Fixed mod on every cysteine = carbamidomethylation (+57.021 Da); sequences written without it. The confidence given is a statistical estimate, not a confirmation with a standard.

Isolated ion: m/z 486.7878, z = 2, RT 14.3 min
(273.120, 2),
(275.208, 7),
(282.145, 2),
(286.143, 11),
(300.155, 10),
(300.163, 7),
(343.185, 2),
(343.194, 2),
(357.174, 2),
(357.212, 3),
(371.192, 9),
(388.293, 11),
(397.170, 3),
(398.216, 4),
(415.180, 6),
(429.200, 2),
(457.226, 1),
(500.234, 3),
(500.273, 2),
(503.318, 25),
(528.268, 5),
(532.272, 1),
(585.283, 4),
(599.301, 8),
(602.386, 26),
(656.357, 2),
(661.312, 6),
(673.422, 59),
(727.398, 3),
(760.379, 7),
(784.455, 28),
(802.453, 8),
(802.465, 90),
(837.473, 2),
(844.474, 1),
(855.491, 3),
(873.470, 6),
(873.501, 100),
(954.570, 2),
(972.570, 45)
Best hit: VAEAVDLKK (0.99)
PTMs: none | Precursor error: -4.2 ppm | Explained intensity: 83% | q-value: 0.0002 | Source protein: Succinate--CoA ligase [ADP-forming] subunit beta (sucC, B2UMH5) | Residues: 105-113 | Measured neutral mass: 971.561 Da | Peptide ends: one end was not made by the enzyme | Stretches of unproven order: none
What each peak is:
275.208 → y(2)
388.293 → y(3)
503.318 → y(4)
602.386 → y(5)
673.422 → y(6)
802.465 → y(7)
873.501 → y(8)
300.155 → b(3)
371.192 → b(4)
585.283 → b(6)
784.455 → y(7)-H2O
855.491 → y(8)-H2O
282.145 → b(3)-H2O
343.194 → a(4)
972.570 → prec
357.212 → int DLK
415.180 → int EAVD

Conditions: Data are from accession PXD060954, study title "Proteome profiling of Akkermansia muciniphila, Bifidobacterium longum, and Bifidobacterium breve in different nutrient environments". Material from Akkermansia muciniphila ATCC BAA-835 was analysed. Conditions of this sample: strain: ATCC BAA-835; treatment: monoculture; medium: BHI base medium; material: cell pellet; time: 24 h. Proteins were digested with trypsin. Spectra from timsTOF Pro.